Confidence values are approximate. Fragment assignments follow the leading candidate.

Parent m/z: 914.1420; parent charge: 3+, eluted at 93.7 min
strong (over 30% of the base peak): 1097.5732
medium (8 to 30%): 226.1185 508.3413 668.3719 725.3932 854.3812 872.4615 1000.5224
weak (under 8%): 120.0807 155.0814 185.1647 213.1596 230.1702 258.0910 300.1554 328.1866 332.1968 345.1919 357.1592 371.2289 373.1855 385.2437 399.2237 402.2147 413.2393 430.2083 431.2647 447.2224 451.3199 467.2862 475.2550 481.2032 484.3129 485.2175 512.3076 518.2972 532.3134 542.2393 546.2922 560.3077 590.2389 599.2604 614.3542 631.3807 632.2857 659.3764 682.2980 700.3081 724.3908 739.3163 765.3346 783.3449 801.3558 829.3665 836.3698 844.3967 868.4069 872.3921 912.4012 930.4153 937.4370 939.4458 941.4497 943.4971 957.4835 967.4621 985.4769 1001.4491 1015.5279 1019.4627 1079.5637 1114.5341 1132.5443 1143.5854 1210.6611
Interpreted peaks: y(1) = 451.3199, y(2) = 508.3413, y(3) = 668.3719, y(4) = 725.3932, y(5) = 872.4615, y(6) = 943.4971, y(7) = 1000.5224, y(8) = 1097.5732, y(9) = 1210.6611, b(2) = 213.1596, b(3) = 328.1866, b(4) = 399.2237, b(5) = 512.3076, b(6) = 659.3764, b(9) = 1015.5279, b(10) = 1143.5854, a(2) = 185.1647, a(4) = 371.2289, a(5) = 484.3129, a(6) = 631.3807, int(PG) = 155.0814, int(PGA) = 226.1185, int(PC(cam)) = 258.0910, int(LDA) = 300.1554, int(ALF) = 332.1968, int(PC(cam)V) = 357.1592, int(PGAF) = 373.1855, int(LDAL) = 413.2393, int(PGAFG) = 430.2083, int(DALF) = 447.2224, int(PC(cam)VQ) = 485.2175, int(PC(cam)VQG) = 542.2393, int(PGAFGC(cam)) = 590.2389, int(PC(cam)VQGG) = 599.2604, immonium F = 120.0807
Proposed peptides:
1. VLDALFPC(cam)VQGGTTAIPGAFGC(cam)GK(tmtpro)	confident, 99%
Precursor error: -0.3 ppm; Intensity explained: 75%; Protein match: V-type proton ATPase catalytic subunit A (Atp6v1a, A0A1W2Q641); Residues: 279-302; Order taken from the database: V1-L2, P7-V9, G11-A15

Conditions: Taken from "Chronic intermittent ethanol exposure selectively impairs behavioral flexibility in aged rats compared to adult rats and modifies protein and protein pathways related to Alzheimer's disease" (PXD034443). The sample under study is from Rattus norvegicus. Recorded for this sample: material: hippocampus; time: young adult (8 weeks old at start); tmt mix: ethanol gavage and water gavage rats; fraction: 15. Protease used: trypsin. The measurements were made on Q Exactive HF.